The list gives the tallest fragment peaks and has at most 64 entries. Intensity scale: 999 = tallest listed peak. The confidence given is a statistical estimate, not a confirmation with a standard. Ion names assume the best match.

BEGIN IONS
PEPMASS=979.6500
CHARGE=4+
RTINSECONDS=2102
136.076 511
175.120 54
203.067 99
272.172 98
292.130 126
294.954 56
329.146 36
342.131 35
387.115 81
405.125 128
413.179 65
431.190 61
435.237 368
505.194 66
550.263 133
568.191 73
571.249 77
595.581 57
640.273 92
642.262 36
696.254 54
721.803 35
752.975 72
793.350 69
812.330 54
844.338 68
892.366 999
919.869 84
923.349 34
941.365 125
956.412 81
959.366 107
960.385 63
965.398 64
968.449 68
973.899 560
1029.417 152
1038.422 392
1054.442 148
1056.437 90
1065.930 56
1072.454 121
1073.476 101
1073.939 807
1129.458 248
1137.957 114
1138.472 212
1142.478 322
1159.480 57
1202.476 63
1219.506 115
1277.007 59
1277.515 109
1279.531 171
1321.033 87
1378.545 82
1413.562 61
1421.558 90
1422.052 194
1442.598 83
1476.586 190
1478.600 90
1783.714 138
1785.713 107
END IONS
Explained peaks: imm(Y) = 136.076, y1+ = 175.120, int(SD) = 203.067, y2+ = 272.172, int(YQ) = 292.130, int(QAE) = 329.146, int(PDE) = 342.131, int(SDSD) = 405.125, y3+ = 435.237, int(EYPD) = 505.194, y4+ = 550.263, y10++ = 640.273, y11++ = 721.803, y6+ = 793.350, y14++ = 892.366, y7+ = 956.412, y15++ = 973.899, y16-H2O++ = 1029.417, y16++ = 1038.422, y17++ = 1073.939, y18-NH3++ = 1129.458, y18++ = 1137.957, y9+ = 1142.478, y19++ = 1219.506, y20++ = 1277.007, y20++ isotope = 1277.515, y10+ = 1279.531, b25-H2O++ = 1378.545, y23++ = 1421.558, y23++ isotope = 1422.052, y11+ = 1442.598, b15+ = 1478.600, y14+ = 1783.714
Assignment: (+42.01)-SQGTGTNGSEISDSDYQAEYPDEYHGEYQDDYPR
Est. probability: 99%
Elemental formula: C165H227N43O69
Monoisotopic mass: 3914.5576 Da
Mass error: +3.4 ppm
Explained intensity: 72%
Bond coverage: 17 of 33
From protein: Calponin-3 (CNN3, Q15417)
Organism: Homo sapiens
Order not fixed by the main ion series: S1-I11, S12-S14, P21-E23, G26-E27, Q29-D30

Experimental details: Organism(s): Homo sapiens. How were the ions fragmented? By HCD.